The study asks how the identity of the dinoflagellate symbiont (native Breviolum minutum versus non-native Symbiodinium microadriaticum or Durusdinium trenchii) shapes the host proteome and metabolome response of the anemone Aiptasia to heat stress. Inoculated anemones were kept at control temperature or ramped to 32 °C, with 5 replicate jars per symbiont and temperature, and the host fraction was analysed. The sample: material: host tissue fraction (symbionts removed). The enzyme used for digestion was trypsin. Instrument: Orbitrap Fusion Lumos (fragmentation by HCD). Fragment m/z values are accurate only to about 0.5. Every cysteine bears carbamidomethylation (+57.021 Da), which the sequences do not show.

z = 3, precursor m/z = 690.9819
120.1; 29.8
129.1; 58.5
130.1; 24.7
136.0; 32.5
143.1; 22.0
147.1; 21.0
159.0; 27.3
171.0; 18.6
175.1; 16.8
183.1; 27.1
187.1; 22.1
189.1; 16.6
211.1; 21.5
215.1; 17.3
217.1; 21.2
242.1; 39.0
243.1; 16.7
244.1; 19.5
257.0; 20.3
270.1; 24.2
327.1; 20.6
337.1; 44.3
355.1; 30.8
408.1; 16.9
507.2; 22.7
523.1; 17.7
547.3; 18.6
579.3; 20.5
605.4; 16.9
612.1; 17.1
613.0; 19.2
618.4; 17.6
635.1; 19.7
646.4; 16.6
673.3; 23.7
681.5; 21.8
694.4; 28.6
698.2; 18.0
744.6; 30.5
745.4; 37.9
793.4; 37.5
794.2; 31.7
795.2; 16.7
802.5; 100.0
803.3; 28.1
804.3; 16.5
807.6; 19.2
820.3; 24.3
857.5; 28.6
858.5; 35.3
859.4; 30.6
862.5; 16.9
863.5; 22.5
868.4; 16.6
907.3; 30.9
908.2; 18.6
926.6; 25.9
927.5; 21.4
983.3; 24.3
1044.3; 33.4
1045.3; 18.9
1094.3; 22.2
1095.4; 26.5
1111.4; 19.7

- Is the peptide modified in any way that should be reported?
  Yes. On the peptide: cyclisation to pyroglutamate on the N-terminus.

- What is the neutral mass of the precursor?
  2069.924 Da, where the mass equals 3 times (m/z − 1.00728).

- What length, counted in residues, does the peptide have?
  Residues: 18.

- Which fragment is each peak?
  y1 +K at 147.1; y7 at 907.3; y8 +H at 1044.3; y9(2+) +L at 579.3; y11(2+) +TE at 694.4; y12(2+) +T at 744.6; y13(2+) +D at 802.5; y14(2+) +L at 858.5; b2 +[Gln->pyro-Glu]-QV at 211.1; b4 +GS at 355.1; y1-H2O at 129.1; b4-H2O at 337.1; a2 at 183.1; a4 at 327.1; y7 M+1 at 908.2; y8 M+1 at 1045.3

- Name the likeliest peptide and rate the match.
  [Gln->pyro-Glu]-QVGSLDTTELHLEDENCK
Confidence: secure

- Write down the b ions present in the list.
  b2 and b4.

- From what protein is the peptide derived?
  ZP domain-containing protein (A0A913XQT1), residues 39 to 56.

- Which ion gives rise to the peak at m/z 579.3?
  That's y9(2+) at m/z 579.3, in other words the last 9 residues (LHLEDENCK), charge 2+.

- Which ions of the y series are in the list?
  y1, y7, y8, y9, y11, y12, y13 and y14.